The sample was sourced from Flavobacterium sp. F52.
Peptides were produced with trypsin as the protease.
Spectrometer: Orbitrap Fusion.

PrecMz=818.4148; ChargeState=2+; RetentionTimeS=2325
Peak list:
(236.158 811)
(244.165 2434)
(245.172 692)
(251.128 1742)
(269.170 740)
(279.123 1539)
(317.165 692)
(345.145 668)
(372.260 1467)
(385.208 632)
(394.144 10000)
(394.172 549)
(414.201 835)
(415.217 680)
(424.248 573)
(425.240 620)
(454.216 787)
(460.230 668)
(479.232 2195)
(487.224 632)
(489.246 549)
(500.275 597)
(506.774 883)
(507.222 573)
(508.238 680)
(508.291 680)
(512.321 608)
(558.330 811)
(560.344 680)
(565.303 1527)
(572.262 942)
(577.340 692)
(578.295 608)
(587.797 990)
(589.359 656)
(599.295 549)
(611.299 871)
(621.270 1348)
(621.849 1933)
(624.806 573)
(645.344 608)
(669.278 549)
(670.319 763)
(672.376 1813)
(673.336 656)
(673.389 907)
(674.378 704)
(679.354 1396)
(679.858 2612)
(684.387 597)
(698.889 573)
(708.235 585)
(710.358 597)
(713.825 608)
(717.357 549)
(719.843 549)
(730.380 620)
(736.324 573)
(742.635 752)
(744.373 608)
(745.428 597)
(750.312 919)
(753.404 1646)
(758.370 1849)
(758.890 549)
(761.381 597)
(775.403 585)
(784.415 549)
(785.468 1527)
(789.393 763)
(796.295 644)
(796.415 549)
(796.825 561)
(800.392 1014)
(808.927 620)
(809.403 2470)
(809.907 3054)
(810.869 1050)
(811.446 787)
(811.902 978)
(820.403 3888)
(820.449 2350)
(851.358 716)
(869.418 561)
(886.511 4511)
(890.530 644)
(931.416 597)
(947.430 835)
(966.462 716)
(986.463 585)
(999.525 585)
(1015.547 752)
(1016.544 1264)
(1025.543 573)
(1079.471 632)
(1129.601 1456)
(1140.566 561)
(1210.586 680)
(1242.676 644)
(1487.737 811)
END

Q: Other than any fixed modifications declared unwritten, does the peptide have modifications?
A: None.

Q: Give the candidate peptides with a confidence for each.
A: MFDLNETINWKPK, almost certain

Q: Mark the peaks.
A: 244.17 -> y2, 372.26 -> y3, 558.33 -> y4, 672.38 -> y5, 785.47 -> y6, 886.51 -> y7, 1015.55 -> y8, 508.29 -> y8++, 1129.60 -> y9, 565.30 -> y9++, 1242.68 -> y10, 621.85 -> y10++, 679.35 -> y11++, 394.14 -> b3, 507.22 -> b4, 621.27 -> b5, 750.31 -> b6, 851.36 -> b7, 1487.74 -> y12-NH3, 744.37 -> y12-NH3++, 947.43 -> b8-NH3, 479.23 -> a4, 809.40 -> precursor-H2O++, 809.91 -> precursor-NH3++

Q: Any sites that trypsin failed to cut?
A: Zero.

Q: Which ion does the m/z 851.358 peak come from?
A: m/z 851.358: b7, the first 7 residues (MFDLNET), charge 1+.

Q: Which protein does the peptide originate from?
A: Isoleucine--tRNA ligase (ileS, A0AA94F4K3, Flavobacterium columnare), residues 504 to 516; number of other genes with the same peptide: 1.